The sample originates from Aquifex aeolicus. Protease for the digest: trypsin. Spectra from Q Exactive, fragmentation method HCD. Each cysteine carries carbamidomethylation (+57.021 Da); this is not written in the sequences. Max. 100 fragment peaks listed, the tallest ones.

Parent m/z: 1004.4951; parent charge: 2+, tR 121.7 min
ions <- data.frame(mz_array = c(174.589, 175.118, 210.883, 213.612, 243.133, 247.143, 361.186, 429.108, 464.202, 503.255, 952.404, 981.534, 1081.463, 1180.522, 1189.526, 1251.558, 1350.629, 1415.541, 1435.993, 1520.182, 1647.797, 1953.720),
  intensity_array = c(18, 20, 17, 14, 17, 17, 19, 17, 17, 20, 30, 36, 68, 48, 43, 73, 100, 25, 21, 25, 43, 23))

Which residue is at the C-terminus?
Arginine, R.

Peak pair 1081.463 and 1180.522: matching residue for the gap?
Taking the difference yields 99.059, in agreement with valine (V), residue mass 99.068.

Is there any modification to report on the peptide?
No modifications to list.

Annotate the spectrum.
y1 (175.118), y4 (503.255), y8 (952.404), y9 (1081.463), y10 (1180.522), y11 (1251.558), y12 (1350.629), y15 (1647.797), b2 (247.143), b3 (361.186)

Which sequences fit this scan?
VFNPTVVAVEGNYDDVNR (very high, 99%)